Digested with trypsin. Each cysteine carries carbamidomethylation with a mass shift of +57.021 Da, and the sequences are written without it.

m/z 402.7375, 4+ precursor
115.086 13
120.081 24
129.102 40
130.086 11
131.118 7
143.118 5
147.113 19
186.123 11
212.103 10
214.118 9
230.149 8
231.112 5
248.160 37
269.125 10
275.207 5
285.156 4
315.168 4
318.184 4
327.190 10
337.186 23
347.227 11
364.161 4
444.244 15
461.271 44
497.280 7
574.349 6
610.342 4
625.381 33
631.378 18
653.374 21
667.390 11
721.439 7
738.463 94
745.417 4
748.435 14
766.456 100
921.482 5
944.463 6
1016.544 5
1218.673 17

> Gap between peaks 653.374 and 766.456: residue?
The spacing of 113.082 matches leucine or isoleucine (L/I), whose residue mass is 113.084.

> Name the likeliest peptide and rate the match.
RKPDGVLPNGLNVTK [near certain]

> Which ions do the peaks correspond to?
147.113 → y1
248.160 → y2
347.227 → y3
461.271 → y4
574.349 → y5
631.378 → y6
745.417 → y7
497.280 → b4
653.374 → b6
327.190 → b6++
766.456 → b7
129.102 → y1-H2O
130.086 → y1-NH3
230.149 → y2-H2O
444.244 → y4-NH3
318.184 → b6-H2O++
748.435 → b7-H2O
625.381 → a6
738.463 → a7
186.123 → NV-CO internal
212.103 → PN internal
214.118 → NV internal
269.125 → PNG internal
285.156 → NGL internal
315.168 → NVT internal

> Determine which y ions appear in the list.
y1, y2, y3, y4, y5, y6 and y7.

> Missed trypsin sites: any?
1 missed, following R1.

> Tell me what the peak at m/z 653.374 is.
m/z 653.374 is b6: the first 6 residues (RKPDGV), charge 1+.

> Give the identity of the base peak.
For m/z 766.456, the assignment is b7: the first 7 residues (RKPDGVL), charge 1+.